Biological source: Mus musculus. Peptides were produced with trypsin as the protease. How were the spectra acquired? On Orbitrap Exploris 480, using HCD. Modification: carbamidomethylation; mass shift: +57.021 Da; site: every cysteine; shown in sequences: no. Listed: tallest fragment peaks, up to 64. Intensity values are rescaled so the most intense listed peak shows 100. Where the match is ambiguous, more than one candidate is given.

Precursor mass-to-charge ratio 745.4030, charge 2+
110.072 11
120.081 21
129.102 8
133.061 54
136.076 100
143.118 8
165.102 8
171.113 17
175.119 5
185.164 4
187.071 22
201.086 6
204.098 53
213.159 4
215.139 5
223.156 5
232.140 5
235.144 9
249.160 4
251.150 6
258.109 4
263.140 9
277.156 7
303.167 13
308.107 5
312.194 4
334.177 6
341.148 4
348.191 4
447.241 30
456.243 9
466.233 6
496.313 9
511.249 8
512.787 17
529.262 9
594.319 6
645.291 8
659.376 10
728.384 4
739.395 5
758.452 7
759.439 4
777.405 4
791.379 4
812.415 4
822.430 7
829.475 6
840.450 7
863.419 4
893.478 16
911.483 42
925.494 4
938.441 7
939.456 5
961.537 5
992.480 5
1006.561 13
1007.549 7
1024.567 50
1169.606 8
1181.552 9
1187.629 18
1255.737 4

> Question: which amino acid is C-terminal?
N, asparagine.

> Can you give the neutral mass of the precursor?
Multiplying (m/z − 1.00728) by 2 gives a neutral mass of 1488.791 Da.

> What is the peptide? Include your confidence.
VAEQTPLTALYVAN
Posterior probability: 99%

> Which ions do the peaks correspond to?
133.061 → y_1
136.076 → imm Y
143.118 → a_2
171.113 → b_2
187.071 → y_2-NH3
201.086 → int. AE
204.098 → y_2
215.139 → int. LT
235.144 → int. YV-CO
249.160 → int. LY-CO
258.109 → int. EQ
263.140 → int. YV
277.156 → int. LY
303.167 → y_3
312.194 → int. TPL
334.177 → int. YVA
348.191 → int. ALY
466.233 → y_4
496.313 → int. PLTAL
511.249 → b_5-H2O
529.262 → b_5
659.376 → int. PLTALY
739.395 → b_7
822.430 → b_8-H2O
840.450 → b_8
893.478 → b_9-H2O
911.483 → b_9
961.537 → y_9
1006.561 → b_10-H2O
1007.549 → b_10-NH3
1024.567 → b_10
1187.629 → b_11